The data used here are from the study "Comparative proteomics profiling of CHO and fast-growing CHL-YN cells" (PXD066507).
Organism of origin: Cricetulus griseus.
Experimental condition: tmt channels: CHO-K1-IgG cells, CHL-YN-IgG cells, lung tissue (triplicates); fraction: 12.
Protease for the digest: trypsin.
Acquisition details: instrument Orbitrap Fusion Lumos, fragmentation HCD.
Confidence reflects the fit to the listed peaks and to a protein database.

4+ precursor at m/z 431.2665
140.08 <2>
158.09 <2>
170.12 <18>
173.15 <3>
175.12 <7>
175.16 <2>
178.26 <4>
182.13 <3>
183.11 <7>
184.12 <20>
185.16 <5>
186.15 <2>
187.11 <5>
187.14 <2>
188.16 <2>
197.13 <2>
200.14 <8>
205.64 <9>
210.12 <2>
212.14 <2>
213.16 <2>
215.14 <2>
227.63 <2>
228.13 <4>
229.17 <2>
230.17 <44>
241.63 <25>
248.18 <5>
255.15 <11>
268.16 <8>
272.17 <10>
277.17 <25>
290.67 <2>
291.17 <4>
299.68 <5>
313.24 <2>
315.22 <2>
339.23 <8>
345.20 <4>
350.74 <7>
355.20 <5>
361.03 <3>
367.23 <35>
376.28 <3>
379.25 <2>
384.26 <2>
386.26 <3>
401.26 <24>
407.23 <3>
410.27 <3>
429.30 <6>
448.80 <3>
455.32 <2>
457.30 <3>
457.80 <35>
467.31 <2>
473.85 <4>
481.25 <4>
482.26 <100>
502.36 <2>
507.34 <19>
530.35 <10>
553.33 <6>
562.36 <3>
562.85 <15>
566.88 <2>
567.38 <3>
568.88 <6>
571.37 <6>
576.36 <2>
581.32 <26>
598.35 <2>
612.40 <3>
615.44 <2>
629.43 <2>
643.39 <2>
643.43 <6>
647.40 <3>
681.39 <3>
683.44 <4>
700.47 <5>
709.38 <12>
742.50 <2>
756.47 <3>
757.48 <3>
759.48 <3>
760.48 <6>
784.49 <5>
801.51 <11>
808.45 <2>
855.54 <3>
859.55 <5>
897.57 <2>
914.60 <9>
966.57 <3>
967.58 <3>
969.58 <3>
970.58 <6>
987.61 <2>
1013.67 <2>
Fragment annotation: 175.12 [y1 +R]; 272.17 [y2 +P]; 629.43 [y3 +K(+229.16)]; 315.22 [y3++]; 700.47 [y4 +A]; 350.74 [y4++]; 801.51 [y5 +T]; 401.26 [y5++]; 914.60 [y6 +L]; 457.80 [y6++]; 1013.67 [y7 +V]; 507.34 [y7++]; 571.37 [y8++ +Q]; 367.23 [b1 +(+229.16)-H]; 184.12 [b1++]; 482.26 [b2 +D]; 241.63 [b2++]; 581.32 [b3 +V]; 291.17 [b3++]; 709.38 [b4 +Q]; 355.20 [b4++]; 808.45 [b5 +V]; 158.09 [y1-NH3]; 255.15 [y2-NH3]; 612.40 [y3-NH3]; 683.44 [y4-NH3]; 784.49 [y5-NH3]; 897.57 [y6-NH3]; 448.80 [y6-H2O++]; 562.36 [y8-H2O++]; 562.85 [y8-NH3++]; 339.23 [a1]; 553.33 [a3]; 681.39 [a4]; 185.16 [internal VL-CO]; 187.14 [internal LT-CO]; 197.13 [internal LT-H2O]; 200.14 [internal VQ-CO]; 213.16 [internal VL]; 215.14 [internal LT]; 228.13 [internal VQ]; 429.30 [internal AK(+229.16)]; 455.32 [internal K(+229.16)P]; 530.35 [internal TAK(+229.16)]; 643.43 [internal LTAK(+229.16)]; 230.17 [whole tag]
Best match: (+229.16)-HDVQVLTAK(+229.16)PR
Probability: 0.99
Modified residues: a TMT 6/10/11-plex tag on the N-terminus and a TMT 6/10/11-plex tag on K9 | Elemental formula: C71[13C]8H134N20[15N]2O20 | Calculated mass: 1721.0354 Da | Matched intensity: 71%